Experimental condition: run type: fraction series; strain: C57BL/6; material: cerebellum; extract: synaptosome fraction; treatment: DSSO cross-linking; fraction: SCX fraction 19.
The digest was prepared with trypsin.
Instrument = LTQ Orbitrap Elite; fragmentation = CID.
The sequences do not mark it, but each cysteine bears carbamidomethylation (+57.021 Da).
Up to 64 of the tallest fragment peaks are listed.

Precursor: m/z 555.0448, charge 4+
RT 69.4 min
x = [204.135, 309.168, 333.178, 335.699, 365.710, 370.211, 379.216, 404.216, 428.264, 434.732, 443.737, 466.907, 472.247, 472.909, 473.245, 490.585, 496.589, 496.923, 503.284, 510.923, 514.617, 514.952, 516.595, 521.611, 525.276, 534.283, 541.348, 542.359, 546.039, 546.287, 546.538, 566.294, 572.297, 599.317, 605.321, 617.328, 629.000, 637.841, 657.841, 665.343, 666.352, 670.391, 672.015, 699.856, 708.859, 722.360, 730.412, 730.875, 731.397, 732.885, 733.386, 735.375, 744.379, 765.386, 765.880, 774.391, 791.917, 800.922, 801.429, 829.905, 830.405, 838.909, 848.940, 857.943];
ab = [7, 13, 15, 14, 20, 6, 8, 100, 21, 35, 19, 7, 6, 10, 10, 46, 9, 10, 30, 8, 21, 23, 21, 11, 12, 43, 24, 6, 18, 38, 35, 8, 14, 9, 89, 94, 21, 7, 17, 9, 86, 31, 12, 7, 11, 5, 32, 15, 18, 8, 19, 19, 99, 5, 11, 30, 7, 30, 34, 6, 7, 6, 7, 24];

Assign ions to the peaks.
- y4, 404.22
- b14^2, 744.38
- y6, 617.33
- b17^3, 605.32
- y13^2, 666.35
- b15^3, 534.28
- b8-H2O^2, 434.73
- b15^2 isotope, 801.43
- y7, 730.41
- b6, 670.39
- y5, 503.28
- b15^2, 800.92
- y15^2, 774.39
- b16^2, 857.94
- b5, 541.35
- y15^3, 516.60
- b18^3, 629.00
- b4, 428.26
- y7^2, 365.71
- b14-H2O^2, 735.38
- b8^2, 443.74
- y13-NH3^2, 657.84
- y14^2, 730.88
- y3, 333.18
- b6^2, 335.70
- b16^3, 572.30
- y6^2, 309.17
- b19^3, 672.02
- b13^2, 708.86
- y15-NH3^2, 765.88
- b14^3 isotope, 496.92
- b13^3 isotope, 473.25
- b13^3, 472.91
- b14^3, 496.59
- y6-H2O, 599.32
- b12^2, 665.34
- b7^2, 379.22
- b16-H2O^2, 848.94
- y12^2, 637.84
- b15-H2O^2, 791.92
- y16-NH3^2, 830.41
- y2, 204.14
- b13-H2O^2, 699.86
- b7-H2O^2, 370.21
- b9^2, 472.25
- y16-H2O^2, 829.91
- y16^2, 838.91
- y15-H2O^2, 765.39
- y14-NH3^2, 722.36

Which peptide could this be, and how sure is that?
RATVLESEGTRESAINVAEGK
Confidence: firm

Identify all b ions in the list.
b4, b5, b6, b7, b8, b9, b12, b13, b14, b15, b16, b17, b18 and b19.